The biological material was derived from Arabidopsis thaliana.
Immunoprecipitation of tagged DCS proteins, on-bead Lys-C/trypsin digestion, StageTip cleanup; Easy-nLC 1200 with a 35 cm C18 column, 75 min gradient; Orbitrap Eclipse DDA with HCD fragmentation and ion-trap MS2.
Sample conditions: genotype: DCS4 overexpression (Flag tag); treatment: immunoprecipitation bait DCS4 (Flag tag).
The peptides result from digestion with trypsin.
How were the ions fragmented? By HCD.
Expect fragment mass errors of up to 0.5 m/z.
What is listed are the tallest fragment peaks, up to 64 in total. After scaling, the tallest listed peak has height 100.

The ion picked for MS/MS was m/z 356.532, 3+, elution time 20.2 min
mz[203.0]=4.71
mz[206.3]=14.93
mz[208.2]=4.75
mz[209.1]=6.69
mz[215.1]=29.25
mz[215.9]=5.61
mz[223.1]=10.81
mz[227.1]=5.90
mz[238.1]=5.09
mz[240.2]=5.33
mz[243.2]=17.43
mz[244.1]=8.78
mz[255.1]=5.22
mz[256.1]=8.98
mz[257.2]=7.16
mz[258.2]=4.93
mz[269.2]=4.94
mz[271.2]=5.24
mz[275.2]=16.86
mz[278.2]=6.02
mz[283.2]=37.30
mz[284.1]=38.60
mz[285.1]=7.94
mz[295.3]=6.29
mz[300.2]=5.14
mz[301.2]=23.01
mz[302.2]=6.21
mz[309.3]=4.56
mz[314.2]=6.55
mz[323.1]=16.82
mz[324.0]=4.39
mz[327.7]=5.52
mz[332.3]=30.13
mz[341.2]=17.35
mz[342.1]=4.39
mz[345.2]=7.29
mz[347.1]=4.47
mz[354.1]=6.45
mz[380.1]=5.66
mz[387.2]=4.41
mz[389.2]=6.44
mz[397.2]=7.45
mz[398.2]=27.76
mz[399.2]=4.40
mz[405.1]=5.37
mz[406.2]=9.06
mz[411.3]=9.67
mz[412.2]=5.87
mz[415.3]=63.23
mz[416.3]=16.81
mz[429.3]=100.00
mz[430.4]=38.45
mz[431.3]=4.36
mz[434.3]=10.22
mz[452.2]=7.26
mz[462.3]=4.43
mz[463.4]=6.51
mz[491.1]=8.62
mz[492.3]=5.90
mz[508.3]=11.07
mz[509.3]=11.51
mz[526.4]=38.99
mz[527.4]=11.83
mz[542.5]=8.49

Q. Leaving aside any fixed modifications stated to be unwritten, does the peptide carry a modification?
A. No modifications to list.

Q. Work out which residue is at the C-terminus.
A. Lysine (K).

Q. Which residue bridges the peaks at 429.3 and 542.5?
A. With a residue mass of 113.1, leucine or isoleucine (L/I) matches the gap of 113.2.

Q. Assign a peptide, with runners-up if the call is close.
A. PGEGGQLPGKK, 99%

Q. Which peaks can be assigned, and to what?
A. 429.3: y4, 526.4: b6, 284.1: b3, 430.4: y4 13C, 332.3: y3, 215.1: y4^2+, 398.2: b5, 341.2: b4, 275.2: y2, 323.1: b4-H2O, 527.4: b6 13C, 411.3: y4-H2O, 256.1: a3, 542.5: y5, 399.2: b5 13C

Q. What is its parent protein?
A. Ferredoxin-dependent glutamate synthase 1, chloroplastic/mitochondrial (GLU1, Q9ZNZ7), residues 1073 to 1083; it is shared, with other genes numbering 5.

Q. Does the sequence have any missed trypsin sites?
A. Total missed: 1 (after K10).

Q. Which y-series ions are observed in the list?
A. y2, y3, y4 and y5.